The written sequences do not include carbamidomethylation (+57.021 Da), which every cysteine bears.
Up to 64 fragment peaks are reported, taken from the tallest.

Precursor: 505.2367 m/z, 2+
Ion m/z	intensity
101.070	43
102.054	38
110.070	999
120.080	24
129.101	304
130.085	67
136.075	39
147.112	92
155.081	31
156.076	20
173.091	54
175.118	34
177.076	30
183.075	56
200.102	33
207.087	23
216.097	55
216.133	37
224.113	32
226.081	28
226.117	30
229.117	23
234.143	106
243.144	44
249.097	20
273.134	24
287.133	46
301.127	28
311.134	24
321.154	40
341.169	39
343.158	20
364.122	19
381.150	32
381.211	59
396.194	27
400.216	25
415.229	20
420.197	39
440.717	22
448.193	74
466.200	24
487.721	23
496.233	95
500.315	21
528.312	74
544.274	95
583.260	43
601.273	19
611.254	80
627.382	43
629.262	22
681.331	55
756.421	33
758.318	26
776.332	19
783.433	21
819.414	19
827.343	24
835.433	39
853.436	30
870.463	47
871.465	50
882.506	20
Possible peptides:
  EAQHYFSK (confidence 0.99)
PTMs: none; Explained intensity: 70%; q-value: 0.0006; Protein: Candidate N-acetylglucosamine-6-phosphate deacetylase Carbohydrate esterase family 9 (Fjoh_3974, A5FCT2); Location: 199-206; Order not fixed by the main ion series: A2-Q3
Fragment assignments: 101.070 [imm. Q], 102.054 [a1], 110.070 [imm. H], 120.080 [imm. F], 129.101 [y1-H2O], 130.085 [y1-NH3], 136.075 [imm. Y], 147.112 [y1], 173.091 [a2], 183.075 [b2-H2O], 200.102 [internal AQ], 216.133 [y2-H2O], 234.143 [y2], 273.134 [internal HY-CO], 301.127 [internal HY], 311.134 [b3-H2O], 341.169 [y5^2+], 381.211 [y3], 396.194 [y6-H2O^2+], 440.717 [y7^2+], 448.193 [b4-H2O], 466.200 [b4], 496.233 [parent-H2O^2+], 544.274 [y4], 601.273 [a5], 611.254 [b5-H2O], 629.262 [b5], 681.331 [y5], 758.318 [b6-H2O], 776.332 [b6]

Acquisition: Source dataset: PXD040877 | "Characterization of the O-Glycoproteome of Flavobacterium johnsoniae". The sample derives from Flavobacterium johnsoniae UW101. Sample details: strain: UW101; material: soluble fraction; extract: SDS-PAGE gel bands, trypsin digest. Proteins were digested with trypsin. These spectra were measured on Orbitrap Fusion Lumos.